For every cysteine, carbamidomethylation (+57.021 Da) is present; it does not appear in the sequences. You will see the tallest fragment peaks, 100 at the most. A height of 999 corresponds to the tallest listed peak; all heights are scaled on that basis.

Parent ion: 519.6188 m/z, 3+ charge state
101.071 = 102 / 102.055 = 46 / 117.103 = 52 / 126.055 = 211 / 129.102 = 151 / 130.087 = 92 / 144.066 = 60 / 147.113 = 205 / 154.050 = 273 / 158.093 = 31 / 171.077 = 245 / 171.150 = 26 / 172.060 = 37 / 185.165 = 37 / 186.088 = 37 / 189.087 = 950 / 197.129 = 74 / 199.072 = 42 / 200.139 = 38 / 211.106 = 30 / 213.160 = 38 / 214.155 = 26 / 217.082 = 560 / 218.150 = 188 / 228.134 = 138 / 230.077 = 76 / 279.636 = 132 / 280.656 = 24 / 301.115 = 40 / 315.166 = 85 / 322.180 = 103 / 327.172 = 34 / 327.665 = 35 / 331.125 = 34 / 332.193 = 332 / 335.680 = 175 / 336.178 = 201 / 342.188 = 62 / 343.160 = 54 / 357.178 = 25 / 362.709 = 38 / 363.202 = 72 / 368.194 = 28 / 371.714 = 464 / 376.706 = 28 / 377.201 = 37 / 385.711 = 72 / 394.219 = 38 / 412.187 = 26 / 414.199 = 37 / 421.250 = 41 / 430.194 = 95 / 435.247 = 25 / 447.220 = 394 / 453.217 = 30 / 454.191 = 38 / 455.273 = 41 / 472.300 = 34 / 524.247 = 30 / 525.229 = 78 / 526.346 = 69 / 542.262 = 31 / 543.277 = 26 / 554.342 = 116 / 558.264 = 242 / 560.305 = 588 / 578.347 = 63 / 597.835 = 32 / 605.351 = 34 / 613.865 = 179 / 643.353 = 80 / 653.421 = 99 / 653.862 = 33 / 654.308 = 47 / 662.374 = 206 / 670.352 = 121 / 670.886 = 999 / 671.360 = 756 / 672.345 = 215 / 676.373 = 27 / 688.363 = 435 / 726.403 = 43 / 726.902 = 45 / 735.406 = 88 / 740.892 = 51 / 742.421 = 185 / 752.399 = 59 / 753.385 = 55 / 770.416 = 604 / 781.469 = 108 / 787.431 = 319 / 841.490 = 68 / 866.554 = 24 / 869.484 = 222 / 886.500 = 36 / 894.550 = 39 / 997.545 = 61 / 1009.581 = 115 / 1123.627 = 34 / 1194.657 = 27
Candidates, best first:
1) SENARLVVQIDNAK - very strong, 99%
Molecular formula: C65H113N21O23; Explained intensity: 71%; Order not fixed by the main ion series: none
Peak assignments: Imm-Q 101.071; Imm-E 102.055; y1-18 129.102; y1-17 130.087; y1 147.113; int NA-28 158.093; int LV-28 185.165; int NA 186.088; a2 189.087; b2-18 199.072; y2-18 200.139; int LV 213.160; b2 217.082; y2 218.150; int VQ 228.134; int DN 230.077; b5^2 279.636; y5^2 280.656; int DNA 301.115; y3-17 315.166; b6-18^2 327.172; b6-17^2 327.665; b3 331.125; y3 332.193; y6-18^2 335.680; b6^2 336.178; int NAR 342.188; int IDN 343.160; int QID 357.178; b7-18^2 376.706; b7-17^2 377.201; b7^2 385.711; y7^2 394.219; int IDNA 414.199; y4-17 430.194; b8^2 435.247; y4 447.220; int NARL 455.273; y5-17 543.277; b5 558.264; y5 560.305; y10^2 578.347; y11-17^2 605.351; y11^2 613.865; y12-17^2 662.374; b12^2 670.352; y12^2 670.886; y6 688.363; y13-18^2 726.403; y13-18^2 13C 726.902; y13^2 735.406; a7 742.421; b7-18 752.399; b7-17 753.385; b7 770.416; y7 787.431; a8 841.490; b8 869.484; y8 886.500; b9 997.545

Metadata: The biological source of the sample is Homo sapiens. Conditions of this sample: material: colorectal tissue, microdissected cells (FFPE); clinical group: cancer. Peptides were generated by digestion with trypsin. The technique used to fragment the peptides was HCD.